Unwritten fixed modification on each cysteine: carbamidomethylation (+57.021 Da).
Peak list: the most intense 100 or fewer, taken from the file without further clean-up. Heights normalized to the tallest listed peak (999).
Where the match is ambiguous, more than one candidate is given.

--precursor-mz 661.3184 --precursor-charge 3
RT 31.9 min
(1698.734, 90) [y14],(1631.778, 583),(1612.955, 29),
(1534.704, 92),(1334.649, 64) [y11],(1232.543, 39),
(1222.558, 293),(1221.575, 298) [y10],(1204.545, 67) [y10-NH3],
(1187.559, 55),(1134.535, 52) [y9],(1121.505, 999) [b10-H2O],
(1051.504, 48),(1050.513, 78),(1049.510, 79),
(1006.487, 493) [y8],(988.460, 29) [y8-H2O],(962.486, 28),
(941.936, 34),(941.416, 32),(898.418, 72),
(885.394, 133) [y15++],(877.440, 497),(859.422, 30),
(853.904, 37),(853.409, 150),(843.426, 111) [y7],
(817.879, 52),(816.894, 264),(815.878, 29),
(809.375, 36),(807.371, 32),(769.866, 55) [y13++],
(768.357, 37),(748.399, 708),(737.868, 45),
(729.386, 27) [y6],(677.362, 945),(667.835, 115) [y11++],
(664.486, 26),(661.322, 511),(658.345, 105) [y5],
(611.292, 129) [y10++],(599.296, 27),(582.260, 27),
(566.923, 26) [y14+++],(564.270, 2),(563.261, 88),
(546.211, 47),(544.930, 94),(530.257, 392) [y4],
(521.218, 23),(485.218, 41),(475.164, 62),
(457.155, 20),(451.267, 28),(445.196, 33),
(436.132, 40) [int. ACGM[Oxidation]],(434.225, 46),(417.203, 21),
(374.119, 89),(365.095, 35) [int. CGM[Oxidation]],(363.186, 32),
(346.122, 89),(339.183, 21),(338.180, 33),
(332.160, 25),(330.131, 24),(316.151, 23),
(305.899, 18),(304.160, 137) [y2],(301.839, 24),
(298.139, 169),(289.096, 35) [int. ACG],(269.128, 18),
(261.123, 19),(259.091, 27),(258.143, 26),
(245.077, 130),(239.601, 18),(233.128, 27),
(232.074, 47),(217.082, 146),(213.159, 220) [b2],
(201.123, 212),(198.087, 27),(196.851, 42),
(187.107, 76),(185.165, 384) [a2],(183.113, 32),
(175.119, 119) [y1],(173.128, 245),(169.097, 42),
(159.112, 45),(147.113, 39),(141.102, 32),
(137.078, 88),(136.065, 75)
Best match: IVACGM[Oxidation]ISQYNAKPEER (99%)
Modifications: oxidation on M6
Chemical formula: C83H136N24O28S2
Calculated monoisotopic mass: 1980.9397 Da
Mass error: -3.2 ppm
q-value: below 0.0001
Protein match: Dehydrogenase FUB6 (SMACR_05844, A0A8S8ZIN7)
Precursor neutral mass: 1980.933 Da
Probable second peptide in the scan: VSYPAEFHSQTAVEASEK (3+), giving 147.113 -> y1 | 187.107 -> b2 | 363.186 -> y3 | 434.225 -> y4 | 563.261 -> y5 | 1049.510 -> y10

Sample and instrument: Sample source (organism): Sordaria macrospora. Enzymatic digestion was performed using trypsin.